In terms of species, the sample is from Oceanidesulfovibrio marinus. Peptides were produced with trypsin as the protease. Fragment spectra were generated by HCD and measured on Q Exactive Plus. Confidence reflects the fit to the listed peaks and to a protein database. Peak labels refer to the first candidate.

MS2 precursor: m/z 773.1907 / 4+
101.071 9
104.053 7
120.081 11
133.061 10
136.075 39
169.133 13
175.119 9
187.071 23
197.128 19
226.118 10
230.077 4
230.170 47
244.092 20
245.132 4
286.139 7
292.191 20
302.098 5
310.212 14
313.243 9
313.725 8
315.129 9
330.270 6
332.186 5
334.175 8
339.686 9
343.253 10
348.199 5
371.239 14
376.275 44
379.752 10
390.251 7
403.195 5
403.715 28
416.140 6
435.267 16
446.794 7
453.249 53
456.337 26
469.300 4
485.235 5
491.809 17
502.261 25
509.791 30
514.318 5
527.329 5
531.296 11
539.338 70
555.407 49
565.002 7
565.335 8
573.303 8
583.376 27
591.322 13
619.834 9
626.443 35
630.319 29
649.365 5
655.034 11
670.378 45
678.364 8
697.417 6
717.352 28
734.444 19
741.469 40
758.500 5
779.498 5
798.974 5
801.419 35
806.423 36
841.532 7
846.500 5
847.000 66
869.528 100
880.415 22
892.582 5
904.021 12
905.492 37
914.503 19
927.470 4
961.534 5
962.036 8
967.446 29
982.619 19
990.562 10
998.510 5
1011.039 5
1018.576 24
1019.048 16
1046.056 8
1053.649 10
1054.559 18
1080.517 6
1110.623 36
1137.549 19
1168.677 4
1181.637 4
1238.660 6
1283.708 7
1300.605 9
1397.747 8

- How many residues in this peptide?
  The peptide has 21 residues.

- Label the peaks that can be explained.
  101.071 is immonium Q; 104.053 is immonium M; 136.075 is immonium Y; 169.133 is int(PV-28); 187.071 is int(AD); 197.128 is int(PV); 226.118 is int(PQ); 230.077 is int(DN); 230.170 is tag ion; 244.092 is int(DQ); 245.132 is int(LM); 286.139 is int(VAD); 302.098 is int(ADD); 310.212 is int(PVL); 315.129 is int(ADQ); 343.253 is b1; 376.275 is y1; 416.140 is int(ADDN); 456.337 is b2; 539.338 is y2; 555.407 is b3; 565.002 is y10^3; 565.335 is y10^3 iso1; 583.376 is int(PQK(tmt)); 626.443 is b4; 670.378 is y3; 697.417 is int(NPQK(tmt)); 734.444 is y8^2; 741.469 is b5; 779.498 is int(PQK(tmt)PV); 801.419 is y4; 841.532 is a6; 847.000 is y10^2; 869.528 is b6; 892.582 is int(PQK(tmt)PVL); 904.021 is y11^2; 914.503 is y5; 961.534 is y12^2; 962.036 is y12^2 iso1; 982.619 is b7; 990.562 is b14^2; 1019.048 is y13^2; 1046.056 is y14-17^2; 1053.649 is b8; 1054.559 is y14^2; 1110.623 is y7; 1168.677 is b9; 1283.708 is b10; 1397.747 is b11

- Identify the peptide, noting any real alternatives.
    (tmt)-LIVADQIADDNPQK(tmt)PVLMMYK(tmt): secure, 99%
Looks chimeric with: (tmt)-ETAFQVLYGLSYSGAPTER [z=3] - 175.119 is y1; 502.261 is y4; 531.296 is b3; 630.319 is y6; 678.364 is b4; 717.352 is y7; 806.423 is b5; 880.415 is y8; 905.492 is b6; 967.446 is y9; 1018.576 is b7; 1137.549 is y11; 1181.637 is b8; 1238.660 is b9